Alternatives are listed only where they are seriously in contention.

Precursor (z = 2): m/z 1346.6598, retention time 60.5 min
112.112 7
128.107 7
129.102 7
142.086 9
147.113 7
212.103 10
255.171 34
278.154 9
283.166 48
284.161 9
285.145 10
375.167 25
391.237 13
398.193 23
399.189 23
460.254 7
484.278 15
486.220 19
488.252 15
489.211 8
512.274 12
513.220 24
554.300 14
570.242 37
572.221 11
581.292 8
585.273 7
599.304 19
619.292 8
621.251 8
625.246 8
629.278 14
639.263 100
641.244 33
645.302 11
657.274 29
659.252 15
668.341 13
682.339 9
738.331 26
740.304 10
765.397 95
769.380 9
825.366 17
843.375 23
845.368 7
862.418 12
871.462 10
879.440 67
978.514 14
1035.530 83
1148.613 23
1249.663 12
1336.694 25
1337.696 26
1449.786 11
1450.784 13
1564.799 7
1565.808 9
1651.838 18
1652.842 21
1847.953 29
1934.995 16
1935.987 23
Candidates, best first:
1) (carb)-IENDGSVSPVSDISTLGVNPNYLMK (0.60)
2) other (0.40)
Precursor neutral mass: 2691.305 Da
Ions assigned:
- y1, 147.113
- y2, 278.154
- y3, 391.237
- y4, 554.300
- y5, 668.341
- y6, 765.397
- y7, 879.440
- y8, 978.514
- y9, 1035.530
- y10, 1148.613
- y11, 1249.663
- y12, 1336.694
- y13, 1449.786
- y14, 1564.799
- y15, 1651.838
- y17, 1847.953
- y18, 1934.995
- b8, 845.368
- y7-NH3, 862.418
- b6-H2O, 641.244
- a1, 129.102
- int NP, 212.103
- int VSP, 284.161
- int PNY, 375.167
- int PVSD, 399.189
- int PNYL, 488.252
- int NPNY, 489.211
- int PVSDI, 512.274
- int PVSDIS, 599.304
- int PNYLM, 619.292
- y12+i, 1337.696
- y13+i, 1450.784
- y14+i, 1565.808
- y15+i, 1652.842
- y18+i, 1935.987

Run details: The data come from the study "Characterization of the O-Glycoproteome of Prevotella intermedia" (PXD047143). The sample comes from Prevotella intermedia ATCC 25611 = DSM 20706. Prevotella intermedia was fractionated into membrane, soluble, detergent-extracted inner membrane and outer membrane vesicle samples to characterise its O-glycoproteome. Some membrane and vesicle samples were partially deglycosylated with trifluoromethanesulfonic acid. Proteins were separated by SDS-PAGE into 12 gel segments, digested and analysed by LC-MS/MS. Experimental condition: strain: ATCC 25611. The peptides come from proteins digested with trypsin. These spectra were measured on Orbitrap Fusion Lumos.